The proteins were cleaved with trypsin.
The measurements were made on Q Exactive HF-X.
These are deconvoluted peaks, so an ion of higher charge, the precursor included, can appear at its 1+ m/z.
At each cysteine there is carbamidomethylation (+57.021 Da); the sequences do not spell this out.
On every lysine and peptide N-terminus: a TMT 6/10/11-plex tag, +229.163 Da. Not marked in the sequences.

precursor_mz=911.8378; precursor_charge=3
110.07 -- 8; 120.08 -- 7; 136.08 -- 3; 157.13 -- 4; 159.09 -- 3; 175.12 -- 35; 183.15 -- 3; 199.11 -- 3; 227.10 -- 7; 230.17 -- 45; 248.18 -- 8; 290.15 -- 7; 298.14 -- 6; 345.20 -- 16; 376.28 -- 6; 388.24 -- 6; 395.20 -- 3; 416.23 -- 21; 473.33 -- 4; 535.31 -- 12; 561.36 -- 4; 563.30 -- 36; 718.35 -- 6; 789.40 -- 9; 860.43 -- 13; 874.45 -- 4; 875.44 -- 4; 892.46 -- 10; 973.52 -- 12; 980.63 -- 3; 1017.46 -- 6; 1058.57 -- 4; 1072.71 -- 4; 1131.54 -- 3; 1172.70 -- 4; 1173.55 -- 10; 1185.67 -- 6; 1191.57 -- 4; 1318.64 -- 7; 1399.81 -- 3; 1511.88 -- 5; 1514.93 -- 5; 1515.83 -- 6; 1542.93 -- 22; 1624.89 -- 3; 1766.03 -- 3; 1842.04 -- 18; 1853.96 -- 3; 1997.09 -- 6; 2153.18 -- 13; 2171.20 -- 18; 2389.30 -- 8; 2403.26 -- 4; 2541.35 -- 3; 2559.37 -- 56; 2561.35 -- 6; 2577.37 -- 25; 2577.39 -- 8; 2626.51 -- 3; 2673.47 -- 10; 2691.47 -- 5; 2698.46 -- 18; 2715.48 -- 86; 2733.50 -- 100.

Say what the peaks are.
| m/z | ion |
|---|---|
| 175.12 | y1 |
| 290.15 | y2 |
| 892.46 | y7 |
| 1191.57 | y10 |
| 2171.20 | y17 |
| 2389.30 | y19 |
| 345.20 | b1 |
| 416.23 | b2 |
| 563.30 | b3 |
| 789.40 | b5 |
| 860.43 | b6 |
| 973.52 | b7 |
| 1185.67 | b9 |
| 1542.93 | b10 |
| 1842.04 | b13 |
| 2559.37 | b19 |
| 874.45 | y7-H2O |
| 875.44 | y7-NH3 |
| 1173.55 | y10-H2O |
| 2153.18 | y17-H2O |
| 388.24 | a2 |
| 535.31 | a3 |
| 1514.93 | a10 |
| 2733.50 | precursor |
| 199.11 | internal PE-CO |
| 227.10 | internal PE |
| 298.14 | internal PEA |
| 120.08 | immonium F |
| 230.17 | cleaved tag |

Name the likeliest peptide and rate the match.
DAFPEAIIVKPSDIFGREDR
Certainty: secure

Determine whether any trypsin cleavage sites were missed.
1 altogether: after R17.

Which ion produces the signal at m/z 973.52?
The annotation at m/z 973.52 is b7, which stands for the first 7 residues (DAFPEAI), charge 1+.